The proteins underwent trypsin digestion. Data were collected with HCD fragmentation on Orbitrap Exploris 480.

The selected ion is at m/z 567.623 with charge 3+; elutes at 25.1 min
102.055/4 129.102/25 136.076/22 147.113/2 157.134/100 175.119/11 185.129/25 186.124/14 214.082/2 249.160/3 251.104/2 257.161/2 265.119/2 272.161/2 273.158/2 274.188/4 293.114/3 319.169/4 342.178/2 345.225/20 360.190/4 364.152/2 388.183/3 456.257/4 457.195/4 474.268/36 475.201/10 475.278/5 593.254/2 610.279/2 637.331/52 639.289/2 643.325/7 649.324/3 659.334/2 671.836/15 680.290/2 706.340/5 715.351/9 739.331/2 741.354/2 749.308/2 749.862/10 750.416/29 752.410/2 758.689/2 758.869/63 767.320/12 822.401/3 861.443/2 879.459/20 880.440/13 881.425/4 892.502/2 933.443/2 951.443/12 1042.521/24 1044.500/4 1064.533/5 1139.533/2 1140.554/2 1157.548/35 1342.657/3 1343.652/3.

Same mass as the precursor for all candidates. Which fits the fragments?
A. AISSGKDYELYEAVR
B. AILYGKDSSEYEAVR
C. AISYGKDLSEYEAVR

AISSGKDYELYEAVR, listed as A.

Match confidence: 0.99
Peaks accounted for:
- 102.06: Imm-E
- 136.08: Imm-Y
- 157.13: a2
- 175.12: y1
- 185.13: b2
- 186.12: GK internal
- 257.16: y2-NH3
- 265.12: YE-CO internal
- 272.16: b3
- 273.16: SGK internal
- 274.19: y2
- 293.11: YE internal
- 319.17: y5++
- 345.23: y3
- 360.19: SSGK internal
- 364.15: YEA internal
- 388.18: SGKD internal
- 456.26: y4-H2O
- 474.27: y4
- 637.33: y5
- 643.33: y10++
- 659.33: b7
- 671.84: y11++
- 715.35: y12++
- 749.86: y13-H2O++
- 750.42: y6
- 758.87: y13++
- 822.40: b8
- 861.44: y7-H2O
- 879.46: y7
- 951.44: b9
- 1042.52: y8
- 1064.53: b10
- 1139.53: y9-H2O
- 1157.55: y9
- 1342.66: y11
- 1343.65: y11 iso1